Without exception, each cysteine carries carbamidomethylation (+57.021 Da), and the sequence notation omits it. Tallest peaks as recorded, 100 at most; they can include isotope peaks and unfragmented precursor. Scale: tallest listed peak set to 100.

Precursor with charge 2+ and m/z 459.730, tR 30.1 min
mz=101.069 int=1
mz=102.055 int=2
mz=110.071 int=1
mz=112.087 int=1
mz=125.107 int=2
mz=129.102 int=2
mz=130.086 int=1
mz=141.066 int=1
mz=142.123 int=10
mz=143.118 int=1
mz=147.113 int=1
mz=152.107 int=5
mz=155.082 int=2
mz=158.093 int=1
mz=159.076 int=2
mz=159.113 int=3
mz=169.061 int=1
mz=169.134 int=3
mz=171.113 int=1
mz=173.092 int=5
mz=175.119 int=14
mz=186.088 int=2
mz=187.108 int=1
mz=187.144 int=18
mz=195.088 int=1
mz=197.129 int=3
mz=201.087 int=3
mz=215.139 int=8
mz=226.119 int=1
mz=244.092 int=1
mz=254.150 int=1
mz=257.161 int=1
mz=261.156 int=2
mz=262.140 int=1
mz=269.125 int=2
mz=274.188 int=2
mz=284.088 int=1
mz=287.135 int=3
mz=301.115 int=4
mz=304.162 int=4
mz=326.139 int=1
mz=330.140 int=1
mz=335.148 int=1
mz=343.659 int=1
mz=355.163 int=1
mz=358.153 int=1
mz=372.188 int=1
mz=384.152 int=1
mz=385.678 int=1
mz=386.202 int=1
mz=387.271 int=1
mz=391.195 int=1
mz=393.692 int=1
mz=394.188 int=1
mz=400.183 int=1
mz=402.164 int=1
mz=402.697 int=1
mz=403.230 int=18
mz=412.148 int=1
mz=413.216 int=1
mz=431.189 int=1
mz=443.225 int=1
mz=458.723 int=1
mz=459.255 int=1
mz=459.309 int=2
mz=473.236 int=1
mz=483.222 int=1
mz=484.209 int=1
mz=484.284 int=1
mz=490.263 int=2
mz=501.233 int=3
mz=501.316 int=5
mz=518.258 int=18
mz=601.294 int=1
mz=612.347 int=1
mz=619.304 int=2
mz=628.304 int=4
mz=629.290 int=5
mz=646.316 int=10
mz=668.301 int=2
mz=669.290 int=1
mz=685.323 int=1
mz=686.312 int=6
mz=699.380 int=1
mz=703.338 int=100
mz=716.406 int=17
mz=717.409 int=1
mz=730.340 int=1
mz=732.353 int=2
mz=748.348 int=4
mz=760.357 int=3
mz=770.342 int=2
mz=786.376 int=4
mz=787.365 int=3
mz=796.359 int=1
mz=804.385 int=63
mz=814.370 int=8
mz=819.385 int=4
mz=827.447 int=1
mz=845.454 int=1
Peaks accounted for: y1+ +R 175.119, y3+ +TD 391.195, y4+ +V 490.263, y5+ +E 619.304, y6+ +E 748.348, y7+ +A 819.385, b2+ +VA 171.113, y1-NH3+ 158.093, y4-NH3+ 473.236, y5-H2O+ 601.294, y6-H2O+ 730.340, a2+ 143.118, imm(E) 102.055, imm(R-NH3) 112.087
What it could be:
#1 VAEEVTDR (confidence 90%)
PTMs: none
Elemental formula: C37H63N11O16
Monoisotopic mass: 917.4454 Da
Intensity explained: 8%
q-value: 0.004
Order not shown by the fragments: T6-D7
Looks chimeric with: LTGQDVER, charge 2, m/z 459.24; its peaks: b2+ 215.139, y2+ 304.162, y3+ 403.230, y4+ 518.258, y5+ 646.316, y6+ 703.338, y7+ 804.385

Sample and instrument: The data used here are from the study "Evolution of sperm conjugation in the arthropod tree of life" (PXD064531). The digest was prepared with trypsin. These spectra were measured on Orbitrap Fusion Lumos.